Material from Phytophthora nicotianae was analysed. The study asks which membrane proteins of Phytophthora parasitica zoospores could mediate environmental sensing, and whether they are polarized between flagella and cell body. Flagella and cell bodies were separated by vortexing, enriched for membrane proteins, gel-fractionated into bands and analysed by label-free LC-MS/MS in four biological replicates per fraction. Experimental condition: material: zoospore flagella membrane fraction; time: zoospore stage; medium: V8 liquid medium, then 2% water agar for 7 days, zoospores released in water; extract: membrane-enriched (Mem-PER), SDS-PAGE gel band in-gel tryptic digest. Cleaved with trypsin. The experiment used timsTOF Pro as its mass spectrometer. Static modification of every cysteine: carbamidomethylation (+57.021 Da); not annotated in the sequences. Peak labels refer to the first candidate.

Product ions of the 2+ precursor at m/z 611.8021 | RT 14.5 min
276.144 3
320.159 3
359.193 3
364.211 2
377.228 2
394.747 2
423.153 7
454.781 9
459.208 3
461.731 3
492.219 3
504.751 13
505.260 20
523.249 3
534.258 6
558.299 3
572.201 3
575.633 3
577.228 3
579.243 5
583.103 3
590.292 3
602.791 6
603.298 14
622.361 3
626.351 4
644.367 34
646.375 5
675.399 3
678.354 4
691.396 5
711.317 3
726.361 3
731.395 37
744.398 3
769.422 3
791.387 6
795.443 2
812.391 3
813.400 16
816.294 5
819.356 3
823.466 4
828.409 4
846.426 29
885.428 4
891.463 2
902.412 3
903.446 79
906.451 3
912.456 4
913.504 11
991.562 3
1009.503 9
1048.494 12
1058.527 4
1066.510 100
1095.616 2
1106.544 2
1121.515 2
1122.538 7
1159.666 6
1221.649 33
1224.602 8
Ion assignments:
y6+: 644.367
y7+: 731.395
y8+: 846.426
y9+: 903.446
y10+: 1066.510
b3+: 320.159
b6+: 579.243
y3-H2O+: 359.193
y6-H2O+: 626.351
y8-H2O+: 828.409
y9-H2O+: 885.428
y10-H2O+: 1048.494
precursor-H2O++: 602.791
precursor-NH3++: 603.298
int YGDS: 423.153
Proposed sequence: GVYGDSPGLETK
Confidence in the match: 0.90
Chemical formula: C53H83N13O20; Precursor mass error: +1.6 ppm; Bond coverage: 5 of 11; Measured neutral mass: 1221.590 Da; Order not fixed by the main ion series: G1-V2, P7-K12